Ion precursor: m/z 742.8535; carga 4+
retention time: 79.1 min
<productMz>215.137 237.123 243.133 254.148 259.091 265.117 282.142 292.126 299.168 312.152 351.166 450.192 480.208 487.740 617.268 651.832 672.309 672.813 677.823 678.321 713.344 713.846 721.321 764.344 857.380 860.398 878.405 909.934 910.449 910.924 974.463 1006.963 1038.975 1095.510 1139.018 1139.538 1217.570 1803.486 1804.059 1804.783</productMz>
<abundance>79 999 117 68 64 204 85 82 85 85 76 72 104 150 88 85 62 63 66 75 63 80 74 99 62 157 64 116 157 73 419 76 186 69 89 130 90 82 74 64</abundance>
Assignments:
mz,ion
351.166,y3
480.208,y4
617.268,y5
764.344,y6
974.463,y8
487.740,y8^2
1217.570,y11
677.823,y12^2
860.398,y15^2
909.934,y16^2
1038.975,y18^2
1095.510,y19^2
1139.018,y20^2
265.117,b2
450.192,b4
910.924,b16-18^2
237.123,a2
215.137,int. LE-28
243.133,int. LE
254.148,int. GVP
259.091,int. EE
292.126,int. YQ
299.168,int. QGL
678.321,y12^2 13C
First choice: TYQGLESLEEVCVYHSGVPIFHEGM[Oxidation]K, 0.99
Mods: oxidation on M25; Molecular formula: C132H198N32O42S2; Calculated monoisotopic mass: 2967.3783 Da; Error: +2.2 ppm; From protein: Cysteine and histidine-rich domain-containing protein 1 (CHORDC1, Q9UHD1); Protein's organism: Homo sapiens; Neutral mass: 2967.385 Da; Stretches of unproven order: T1-Y2, Q3-G4, L5-E6, C12-Y14, S16-V18, P19-I20, G24-K26

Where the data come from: Sample from Homo sapiens. Digestion of the proteins employed trypsin. MS2 spectra: HCD, acquired on Q Exactive HF-X.